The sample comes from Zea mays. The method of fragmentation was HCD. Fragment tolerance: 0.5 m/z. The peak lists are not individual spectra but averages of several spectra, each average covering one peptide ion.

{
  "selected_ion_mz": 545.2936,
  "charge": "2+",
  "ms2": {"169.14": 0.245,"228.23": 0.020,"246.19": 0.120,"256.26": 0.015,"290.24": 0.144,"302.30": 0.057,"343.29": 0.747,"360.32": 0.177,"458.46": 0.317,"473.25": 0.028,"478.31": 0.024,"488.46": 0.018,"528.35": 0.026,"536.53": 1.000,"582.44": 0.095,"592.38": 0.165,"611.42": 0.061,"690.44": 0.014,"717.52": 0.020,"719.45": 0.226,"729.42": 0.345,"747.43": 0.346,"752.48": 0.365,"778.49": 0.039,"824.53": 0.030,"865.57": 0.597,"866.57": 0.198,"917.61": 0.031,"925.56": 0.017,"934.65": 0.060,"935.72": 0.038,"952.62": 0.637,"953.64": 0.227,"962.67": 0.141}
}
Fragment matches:
228.23	y2-H2O
246.19	y2
343.29	y3
536.53	prec-H2O^2+
582.44	a6
592.38	b6-H2O
719.45	a7
729.42	b7-H2O
747.43	b7
752.48	y7
865.57	y8
866.57	y8 13C
925.56	b9-H2O
934.65	y9-H2O
935.72	y9-H2O 13C
952.62	y9
953.64	y9 13C
First choice: HSLGQSHPVK, 99%
Mods: none
Molecular formula: C47H76N16O14